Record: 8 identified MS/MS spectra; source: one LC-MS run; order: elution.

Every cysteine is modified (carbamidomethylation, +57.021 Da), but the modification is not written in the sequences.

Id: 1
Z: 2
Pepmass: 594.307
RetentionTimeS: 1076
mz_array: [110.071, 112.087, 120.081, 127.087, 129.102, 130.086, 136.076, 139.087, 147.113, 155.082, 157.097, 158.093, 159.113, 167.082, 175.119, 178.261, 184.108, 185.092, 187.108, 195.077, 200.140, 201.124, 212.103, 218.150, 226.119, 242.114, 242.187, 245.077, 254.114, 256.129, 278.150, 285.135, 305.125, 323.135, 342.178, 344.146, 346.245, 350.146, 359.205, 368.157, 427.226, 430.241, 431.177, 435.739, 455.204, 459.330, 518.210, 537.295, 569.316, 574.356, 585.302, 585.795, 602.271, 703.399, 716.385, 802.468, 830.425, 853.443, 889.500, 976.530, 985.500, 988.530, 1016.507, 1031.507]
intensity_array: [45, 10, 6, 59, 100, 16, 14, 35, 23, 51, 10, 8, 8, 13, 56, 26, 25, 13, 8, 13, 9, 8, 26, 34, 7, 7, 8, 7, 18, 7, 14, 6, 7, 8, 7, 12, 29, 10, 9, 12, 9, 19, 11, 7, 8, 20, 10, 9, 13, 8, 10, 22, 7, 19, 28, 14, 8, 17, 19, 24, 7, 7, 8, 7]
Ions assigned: 175.119 [y1 +R]; 359.205 [y3 +PS]; 430.241 [y4 +A]; 435.739 [y7++ +HFR]; 155.082 [b2 +GP]; 455.204 [b4 +YH]; 602.271 [b5 +F]; 158.093 [y1-NH3]; 342.178 [y3-NH3]; 569.316 [y5-NH3]; 716.385 [y6-NH3]; 853.443 [y7-NH3]; 427.226 [y7-NH3++]; 1016.507 [y8-NH3]; 127.087 [a2]; 585.302 [precursor-H2O++]; 585.795 [precursor-NH3++]; 256.129 [int. APS]; 110.071 [immonium H]; 112.087 [immonium R-NH3]; 120.081 [immonium F]; 136.076 [immonium Y]
Assignment: GPYHFRAPSR [0.99]
Chemical formula: C54H78N18O13 | Theoretical neutral mass: 1186.5996 Da | Protein's organism: Homo sapiens | Order not fixed by the main ion series: G1-P2, P8-S9

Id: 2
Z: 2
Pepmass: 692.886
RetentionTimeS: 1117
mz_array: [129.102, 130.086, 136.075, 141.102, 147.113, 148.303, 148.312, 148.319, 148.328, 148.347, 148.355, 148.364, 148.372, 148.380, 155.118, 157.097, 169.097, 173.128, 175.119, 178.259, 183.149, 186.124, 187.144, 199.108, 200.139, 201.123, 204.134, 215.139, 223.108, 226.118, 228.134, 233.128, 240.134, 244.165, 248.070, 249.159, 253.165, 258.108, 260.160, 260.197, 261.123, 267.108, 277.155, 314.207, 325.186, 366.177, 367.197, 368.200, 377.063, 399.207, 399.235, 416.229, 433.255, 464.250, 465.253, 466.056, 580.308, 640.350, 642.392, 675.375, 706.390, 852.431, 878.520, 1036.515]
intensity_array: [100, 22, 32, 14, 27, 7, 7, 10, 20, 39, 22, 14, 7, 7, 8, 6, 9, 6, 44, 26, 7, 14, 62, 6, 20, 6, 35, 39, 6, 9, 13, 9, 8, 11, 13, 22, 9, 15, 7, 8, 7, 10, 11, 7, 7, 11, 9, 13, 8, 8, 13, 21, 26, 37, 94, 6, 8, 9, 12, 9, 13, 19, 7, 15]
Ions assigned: 147.113 [y1 +K]; 260.197 [y2 +L]; 706.390 [y6]; 215.139 [b2 +TL]; 314.207 [b3 +V]; 580.308 [b5 +EH]; 129.102 [y1-H2O]; 130.086 [y1-NH3]; 642.392 [y6-CH4SO]; 878.520 [y8-CH4SO]; 187.144 [a2]
Assignment: TLVEHVGM[+15.9949]KNLK [0.99]
Chemical formula: C60H105N17O18S | Theoretical neutral mass: 1383.7544 Da | Protein's organism: Homo sapiens | Order not fixed by the main ion series: T1-L2, E4-H5, G7-N10

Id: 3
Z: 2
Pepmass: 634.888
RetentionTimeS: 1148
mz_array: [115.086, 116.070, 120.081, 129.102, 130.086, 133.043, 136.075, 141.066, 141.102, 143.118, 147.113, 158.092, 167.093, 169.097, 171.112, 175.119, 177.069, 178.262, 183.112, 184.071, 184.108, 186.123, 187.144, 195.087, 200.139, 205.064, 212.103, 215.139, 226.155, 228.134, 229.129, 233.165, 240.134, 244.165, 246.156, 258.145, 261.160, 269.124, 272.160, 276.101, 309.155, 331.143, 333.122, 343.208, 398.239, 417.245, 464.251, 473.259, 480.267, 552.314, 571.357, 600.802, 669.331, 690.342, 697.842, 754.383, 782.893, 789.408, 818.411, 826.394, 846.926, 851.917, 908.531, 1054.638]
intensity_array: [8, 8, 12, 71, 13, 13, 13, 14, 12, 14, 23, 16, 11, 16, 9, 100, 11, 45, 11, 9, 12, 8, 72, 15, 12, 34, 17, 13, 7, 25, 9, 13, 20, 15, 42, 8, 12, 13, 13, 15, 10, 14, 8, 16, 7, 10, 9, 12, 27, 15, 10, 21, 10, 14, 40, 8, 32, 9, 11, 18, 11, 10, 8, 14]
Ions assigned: 147.113 [y1 +K]; 1054.638 [y9]; 215.139 [b2 +TL]; 272.160 [b3 +G]; 129.102 [y1-H2O]; 130.086 [y1-NH3]; 258.145 [y2-H2O]; 187.144 [a2]; 244.165 [a3]
Assignment: TLGVQRPKLEK [0.90]
Chemical formula: C56H101N17O16 | Theoretical neutral mass: 1267.7612 Da | Protein's organism: Homo sapiens | Order not fixed by the main ion series: T1-L2, V4-E10
Likely interfering peptide: M[+15.9949]GAGLGHGM[+15.9949]DRVGSEIER, charge 3, m/z 635.30; its peaks: 175.119 [y1]; 205.064 [b2]; 276.101 [b3]; 333.122 [b4]; 417.245 [y3]; 690.342 [y6]; 789.408 [y7]

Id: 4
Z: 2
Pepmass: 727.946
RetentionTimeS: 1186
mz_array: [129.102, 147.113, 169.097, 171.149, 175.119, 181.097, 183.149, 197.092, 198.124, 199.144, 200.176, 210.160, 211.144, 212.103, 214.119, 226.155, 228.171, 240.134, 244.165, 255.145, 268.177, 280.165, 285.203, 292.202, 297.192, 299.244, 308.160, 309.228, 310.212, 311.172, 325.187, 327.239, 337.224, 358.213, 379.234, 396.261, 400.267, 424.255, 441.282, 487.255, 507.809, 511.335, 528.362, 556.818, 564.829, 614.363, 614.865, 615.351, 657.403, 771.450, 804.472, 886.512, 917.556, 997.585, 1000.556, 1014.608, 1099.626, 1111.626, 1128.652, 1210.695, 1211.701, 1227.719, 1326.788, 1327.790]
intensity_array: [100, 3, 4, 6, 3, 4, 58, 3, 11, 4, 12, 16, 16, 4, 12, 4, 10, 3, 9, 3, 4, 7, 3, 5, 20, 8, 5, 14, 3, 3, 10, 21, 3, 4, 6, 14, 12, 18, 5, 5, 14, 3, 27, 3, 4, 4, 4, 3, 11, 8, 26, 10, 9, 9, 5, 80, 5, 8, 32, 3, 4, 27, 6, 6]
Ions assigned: 147.113 [y1 +K]; 244.165 [y2 +P]; 400.267 [y3 +R]; 528.362 [y4 +K]; 657.403 [y5 +E]; 804.472 [y6 +F]; 917.556 [y7 +L]; 1014.608 [y8 +P]; 507.809 [y8++]; 1128.652 [y9 +N]; 564.829 [y9++]; 1227.719 [y10 +V]; 614.363 [y10++]; 1326.788 [y11 +V]; 228.171 [b2 +KV]; 327.239 [b3 +V]; 441.282 [b4 +N]; 129.102 [y1-H2O]; 226.155 [y2-H2O]; 511.335 [y4-NH3]; 997.585 [y8-NH3]; 1111.626 [y9-NH3]; 1210.695 [y10-NH3]; 210.160 [b2-H2O]; 211.144 [b2-NH3]; 309.228 [b3-H2O]; 310.212 [b3-NH3]; 424.255 [b4-NH3]; 200.176 [a2]; 299.244 [a3]; 171.149 [int. VV-CO]; 199.144 [int. VV]; 212.103 [int. NP]; 214.119 [int. VN]; 285.203 [int. KR]; 311.172 [int. VNP]; 325.187 [int. NPL]; 358.213 [int. PLF]; 487.255 [int. PLFE]; 615.351 [int. PLFEK]; 771.450 [int. PLFEKR]; 614.865 [y10++ isotope]; 1211.701 [y10-NH3 isotope]; 1327.790 [y11 isotope]
Assignment: KVVNPLFEKRPK [0.99]
Chemical formula: C68H115N19O16 | Theoretical neutral mass: 1453.8769 Da | Protein's organism: Homo sapiens | Order not fixed by the main ion series: none

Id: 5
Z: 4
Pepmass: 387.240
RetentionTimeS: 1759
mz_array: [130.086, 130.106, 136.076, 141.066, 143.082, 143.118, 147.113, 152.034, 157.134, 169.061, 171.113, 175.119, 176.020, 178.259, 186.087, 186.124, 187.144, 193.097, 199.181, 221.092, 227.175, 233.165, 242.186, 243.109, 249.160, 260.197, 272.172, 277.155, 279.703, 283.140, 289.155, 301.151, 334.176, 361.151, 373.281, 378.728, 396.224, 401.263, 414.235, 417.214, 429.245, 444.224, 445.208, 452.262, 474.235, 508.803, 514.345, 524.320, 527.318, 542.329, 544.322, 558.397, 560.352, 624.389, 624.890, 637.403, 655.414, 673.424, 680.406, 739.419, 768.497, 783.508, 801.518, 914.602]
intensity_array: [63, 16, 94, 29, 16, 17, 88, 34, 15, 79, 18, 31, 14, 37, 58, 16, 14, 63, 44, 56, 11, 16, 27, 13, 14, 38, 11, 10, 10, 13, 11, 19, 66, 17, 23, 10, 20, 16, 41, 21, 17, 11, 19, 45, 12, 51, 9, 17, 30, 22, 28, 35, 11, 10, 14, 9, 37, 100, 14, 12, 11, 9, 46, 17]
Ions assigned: 147.113 [y1 +K]; 260.197 [y2 +I]; 373.281 [y3 +L]; 187.144 [y3++]; 558.397 [y5 +GK]; 279.703 [y5++]; 673.424 [y6 +D]; 801.518 [y7 +K]; 401.263 [y7++]; 914.602 [y8 +I]; 514.345 [y9++ +L]; 624.389 [y11++ +GY]; 171.113 [b2 +IG]; 130.086 [y1-NH3]; 242.186 [y2-H2O]; 655.414 [y6-H2O]; 783.508 [y7-H2O]; 143.118 [a2]; 243.109 [int. GQG]; 301.151 [int. KDG]; 334.176 [int. GYL]; 414.235 [int. IKDG]; 429.245 [int. KDGK]; 136.076 [immonium Y]; 624.890 [y11++ isotope]
Assignment: IGQGYLIKDGKLIK [0.99]
Chemical formula: C72H124N18O19 | Theoretical neutral mass: 1544.9290 Da | Protein's organism: Homo sapiens | Order not fixed by the main ion series: I1-G2, G4-Y5, G10-K11

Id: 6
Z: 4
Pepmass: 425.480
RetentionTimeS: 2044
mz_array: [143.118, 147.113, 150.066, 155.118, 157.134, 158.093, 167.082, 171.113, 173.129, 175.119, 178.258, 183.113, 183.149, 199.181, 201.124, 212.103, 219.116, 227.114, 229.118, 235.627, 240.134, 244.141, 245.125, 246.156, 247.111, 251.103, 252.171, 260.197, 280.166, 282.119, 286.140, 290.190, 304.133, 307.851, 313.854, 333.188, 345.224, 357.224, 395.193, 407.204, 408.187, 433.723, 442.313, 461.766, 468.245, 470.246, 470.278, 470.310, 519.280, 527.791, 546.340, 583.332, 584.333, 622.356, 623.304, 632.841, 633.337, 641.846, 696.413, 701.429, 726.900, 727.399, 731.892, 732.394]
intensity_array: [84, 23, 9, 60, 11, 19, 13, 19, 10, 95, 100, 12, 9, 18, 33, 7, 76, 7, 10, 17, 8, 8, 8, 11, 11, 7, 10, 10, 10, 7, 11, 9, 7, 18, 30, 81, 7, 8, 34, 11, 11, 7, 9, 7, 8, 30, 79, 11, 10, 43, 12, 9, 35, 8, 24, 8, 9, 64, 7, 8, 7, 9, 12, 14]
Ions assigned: 175.119 [y1 +R]; 246.156 [y2 +A]; 333.188 [y3 +S]; 470.246 [y4 +H]; 235.627 [y4++]; 583.332 [y5 +I]; 696.413 [y6 +L]; 470.278 [y8++ +SR]; 313.854 [y8+++]; 527.791 [y9++ +D]; 584.333 [y10++ +I]; 641.846 [y11++ +D]; 726.900 [y13++ +GL]; 247.111 [b2 +M[+15.9949]V]; 304.133 [b3 +G]; 158.093 [y1-NH3]; 227.114 [y4-NH3++]; 461.766 [y8-NH3++]; 519.280 [y9-NH3++]; 632.841 [y11-H2O++]; 633.337 [y11-NH3++]; 183.113 [b2-CH4SO]; 240.134 [b3-CH4SO]; 468.245 [b5-CH4SO]; 219.116 [a2]; 143.118 [int. GL-CO]; 171.113 [int. GL]; 201.124 [int. LD-CO]; 229.118 [int. LD]; 244.141 [int. SR]; 286.140 [int. GLD]; 357.224 [int. SRL]; 470.310 [int. SRLI]; 727.399 [y13++ isotope]
Assignment: M[+15.9949]VGLDIDSRLIHSAR [0.99]
Chemical formula: C71H123N23O23S | Theoretical neutral mass: 1697.8883 Da | Protein's organism: Homo sapiens | Order not fixed by the main ion series: M1-V2, S8-R9

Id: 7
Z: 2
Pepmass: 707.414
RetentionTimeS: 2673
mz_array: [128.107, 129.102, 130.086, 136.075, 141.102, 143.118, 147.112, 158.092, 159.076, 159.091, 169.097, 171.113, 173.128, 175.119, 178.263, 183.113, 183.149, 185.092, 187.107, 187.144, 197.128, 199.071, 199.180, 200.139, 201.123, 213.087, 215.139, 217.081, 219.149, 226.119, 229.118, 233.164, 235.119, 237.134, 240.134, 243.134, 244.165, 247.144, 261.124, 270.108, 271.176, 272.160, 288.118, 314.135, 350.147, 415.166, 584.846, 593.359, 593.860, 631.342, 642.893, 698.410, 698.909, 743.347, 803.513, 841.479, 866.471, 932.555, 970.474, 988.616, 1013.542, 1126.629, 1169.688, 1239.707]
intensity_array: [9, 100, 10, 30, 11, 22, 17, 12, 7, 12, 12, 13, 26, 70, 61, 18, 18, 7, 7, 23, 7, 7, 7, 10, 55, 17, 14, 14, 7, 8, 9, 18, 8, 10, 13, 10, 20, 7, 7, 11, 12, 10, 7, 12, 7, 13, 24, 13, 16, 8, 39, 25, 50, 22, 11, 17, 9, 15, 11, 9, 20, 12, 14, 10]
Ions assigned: 175.119 [y1 +R]; 803.513 [y7]; 932.555 [y8 +E]; 593.359 [y10++ +PR]; 642.893 [y11++ +V]; 229.118 [b2 +EV]; 866.471 [b8]; 1013.542 [b9 +F]; 1126.629 [b10 +I]; 1239.707 [b11 +I]; 158.092 [y1-NH3]; 271.176 [y2-NH3]; 584.846 [y10-NH3++]; 201.123 [a2]; 698.410 [precursor-H2O++]; 593.860 [y10++ isotope]
Assignment: EVPREALAFIIR [0.99]
Chemical formula: C65H108N18O17 | Theoretical neutral mass: 1412.8140 Da | Protein's organism: Homo sapiens | Order not fixed by the main ion series: P3-R4, A6-A8

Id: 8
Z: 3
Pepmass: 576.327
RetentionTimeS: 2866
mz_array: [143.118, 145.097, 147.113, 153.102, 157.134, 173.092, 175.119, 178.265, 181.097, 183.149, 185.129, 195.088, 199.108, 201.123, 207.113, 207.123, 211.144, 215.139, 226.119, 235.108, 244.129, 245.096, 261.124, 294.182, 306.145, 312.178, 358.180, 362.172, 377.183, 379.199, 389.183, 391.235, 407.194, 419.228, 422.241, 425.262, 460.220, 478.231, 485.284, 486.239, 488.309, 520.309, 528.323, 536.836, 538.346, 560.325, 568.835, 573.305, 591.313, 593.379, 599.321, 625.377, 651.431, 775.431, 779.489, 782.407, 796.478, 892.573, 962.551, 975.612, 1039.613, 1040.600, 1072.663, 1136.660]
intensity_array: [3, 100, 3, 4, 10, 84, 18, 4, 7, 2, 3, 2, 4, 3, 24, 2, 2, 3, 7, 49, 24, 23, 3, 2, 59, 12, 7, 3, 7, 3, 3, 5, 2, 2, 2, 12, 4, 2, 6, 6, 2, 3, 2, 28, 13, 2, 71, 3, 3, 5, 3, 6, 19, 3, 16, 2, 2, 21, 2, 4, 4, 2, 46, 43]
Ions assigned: 175.119 [y1 +R]; 312.178 [y2 +H]; 425.262 [y3 +L]; 538.346 [y4 +L]; 651.431 [y5 +L]; 779.489 [y6 +Q]; 892.573 [y7 +L]; 1039.613 [y8 +M[+15.9949]]; 520.309 [y8++]; 1136.660 [y9 +P]; 568.835 [y9++]; 625.377 [y10++ +I]; 173.092 [b2 +TA]; 244.129 [b3 +A]; 407.194 [b4 +Y]; 478.231 [b5 +A]; 591.313 [b6 +I]; 975.612 [y8-CH4SO]; 488.309 [y8-CH4SO++]; 1072.663 [y9-CH4SO]; 536.836 [y9-CH4SO++]; 560.325 [y9-NH3++]; 593.379 [y10-CH4SO++]; 226.119 [b3-H2O]; 389.183 [b4-H2O]; 460.220 [b5-H2O]; 573.305 [b6-H2O]; 145.097 [a2]; 379.199 [a4]; 157.134 [int. AI-CO]; 183.149 [int. IP-CO]; 185.129 [int. AI]; 207.113 [int. AY-CO]; 211.144 [int. IP]; 235.108 [int. AY]; 245.096 [int. PM[+15.9949]]; 306.145 [int. AAY]; 358.180 [int. IPM[+15.9949]]; 377.183 [int. AAYA]; 419.228 [int. AYAI]; 486.239 [int. PM[+15.9949]LQ]; 599.321 [int. PM[+15.9949]LQL]
Assignment: TAAYAIPM[+15.9949]LQLLLHR [0.99]
Chemical formula: C79H131N21O20S | Theoretical neutral mass: 1725.9600 Da | Protein's organism: Homo sapiens | Order not fixed by the main ion series: T1-A2

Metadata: The sample comes from Homo sapiens. Conditions of this sample: strain: HEK293T expressing RUNX1-Clu-Myc; genotype: overexpression of RUNX1-Clu-Myc; treatment: MG132 then Lanatoside C; dose: MG132 5 µM; time: MG132 1 h, then Lanatoside C 6 h. Proteins were cut into peptides with trypsin. Peptides were fragmented with HCD and the spectra were recorded on Orbitrap Fusion Lumos.